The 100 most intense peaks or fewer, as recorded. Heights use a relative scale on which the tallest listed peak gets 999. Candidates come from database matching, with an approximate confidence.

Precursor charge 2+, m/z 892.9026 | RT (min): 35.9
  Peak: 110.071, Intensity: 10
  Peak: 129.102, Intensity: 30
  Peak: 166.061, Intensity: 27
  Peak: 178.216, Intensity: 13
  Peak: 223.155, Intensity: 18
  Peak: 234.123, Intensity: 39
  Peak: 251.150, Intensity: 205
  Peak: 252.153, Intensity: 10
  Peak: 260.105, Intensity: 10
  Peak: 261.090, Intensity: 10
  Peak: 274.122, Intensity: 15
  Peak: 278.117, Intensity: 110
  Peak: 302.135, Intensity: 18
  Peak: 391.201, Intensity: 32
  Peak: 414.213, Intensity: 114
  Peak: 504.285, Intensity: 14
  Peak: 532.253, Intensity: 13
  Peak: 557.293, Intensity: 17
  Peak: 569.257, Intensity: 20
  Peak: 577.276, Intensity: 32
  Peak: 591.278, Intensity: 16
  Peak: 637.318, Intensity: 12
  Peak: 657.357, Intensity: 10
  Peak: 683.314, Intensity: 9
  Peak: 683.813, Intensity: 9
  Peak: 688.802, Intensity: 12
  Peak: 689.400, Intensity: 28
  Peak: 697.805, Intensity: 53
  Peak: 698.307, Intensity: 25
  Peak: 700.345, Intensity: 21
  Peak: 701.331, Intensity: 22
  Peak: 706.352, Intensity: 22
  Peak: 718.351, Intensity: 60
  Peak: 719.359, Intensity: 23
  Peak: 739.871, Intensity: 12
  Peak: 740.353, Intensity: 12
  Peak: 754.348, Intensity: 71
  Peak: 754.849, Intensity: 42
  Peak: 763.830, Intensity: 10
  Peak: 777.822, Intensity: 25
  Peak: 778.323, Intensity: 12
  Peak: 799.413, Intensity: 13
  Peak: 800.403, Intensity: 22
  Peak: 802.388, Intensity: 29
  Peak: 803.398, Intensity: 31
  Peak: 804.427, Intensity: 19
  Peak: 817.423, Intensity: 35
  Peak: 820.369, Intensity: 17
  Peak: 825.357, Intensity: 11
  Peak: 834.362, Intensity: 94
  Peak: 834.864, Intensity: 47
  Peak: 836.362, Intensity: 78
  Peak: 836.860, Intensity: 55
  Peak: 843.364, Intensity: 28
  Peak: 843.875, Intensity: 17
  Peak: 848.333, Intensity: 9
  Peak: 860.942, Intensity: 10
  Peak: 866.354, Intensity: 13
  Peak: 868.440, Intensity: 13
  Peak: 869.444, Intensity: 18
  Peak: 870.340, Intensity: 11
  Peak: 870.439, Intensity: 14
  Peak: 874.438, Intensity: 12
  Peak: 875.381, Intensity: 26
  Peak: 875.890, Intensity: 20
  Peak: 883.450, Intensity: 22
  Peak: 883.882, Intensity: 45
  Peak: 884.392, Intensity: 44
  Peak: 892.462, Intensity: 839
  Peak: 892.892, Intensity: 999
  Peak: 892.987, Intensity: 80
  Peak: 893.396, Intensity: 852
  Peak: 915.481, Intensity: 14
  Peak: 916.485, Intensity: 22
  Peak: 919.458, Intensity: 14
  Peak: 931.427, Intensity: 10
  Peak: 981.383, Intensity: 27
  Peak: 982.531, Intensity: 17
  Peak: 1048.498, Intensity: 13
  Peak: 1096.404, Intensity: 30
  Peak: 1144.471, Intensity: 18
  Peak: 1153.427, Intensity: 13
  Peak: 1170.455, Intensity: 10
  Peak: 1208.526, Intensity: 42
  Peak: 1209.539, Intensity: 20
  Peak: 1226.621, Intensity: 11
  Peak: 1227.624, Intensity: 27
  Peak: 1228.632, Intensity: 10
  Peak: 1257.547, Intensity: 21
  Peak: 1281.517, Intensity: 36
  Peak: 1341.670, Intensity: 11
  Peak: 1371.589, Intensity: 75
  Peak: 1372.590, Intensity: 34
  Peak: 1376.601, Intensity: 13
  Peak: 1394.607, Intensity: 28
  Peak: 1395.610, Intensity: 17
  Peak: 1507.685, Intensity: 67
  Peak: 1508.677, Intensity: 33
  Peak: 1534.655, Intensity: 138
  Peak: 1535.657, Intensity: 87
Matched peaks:
278.117 → y2
391.201 → y3
504.285 → y4
689.400 → y6
804.427 → y7
919.458 → y8
1048.498 → y9
1208.526 → y10
1371.589 → y11
1534.655 → y12
836.362 → y13(2+)
251.150 → b2
414.213 → b3
577.276 → b4
866.354 → b6
981.383 → b7
1096.404 → b8
1153.427 → b9
1281.517 → b10
1394.607 → b11
697.805 → b11(2+)
1507.685 → b12
754.348 → b12(2+)
834.362 → b13(2+)
260.105 → y2-18
848.333 → b6-18
1376.601 → b11-18
688.802 → b11-18(2+)
825.357 → b13-18(2+)
223.155 → a2
274.122 → int LC(cam)
110.071 → imm. H
252.153 → b2 iso1
698.307 → b11(2+) iso1
754.849 → b12(2+) iso1
834.864 → b13(2+) iso1
836.860 → y13(2+) iso1
1209.539 → y10 iso1
1372.590 → y11 iso1
1395.610 → b11 iso1
1508.677 → b12 iso1
1535.657 → y12 iso1
Hits:
- LHYYC(cam)EDDGKLLC(cam)V, very strong
Formula: C78H117N19O25S2 | Precursor mass error: -0.2 ppm | Matched intensity: 32% | Residues whose order the peaks leave open: none

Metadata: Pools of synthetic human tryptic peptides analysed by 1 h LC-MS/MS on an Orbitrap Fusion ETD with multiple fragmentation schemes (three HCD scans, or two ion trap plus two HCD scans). Sample details: run type: standard. Acquired with HCD fragmentation. No biological sample was used; the peptides were synthesised.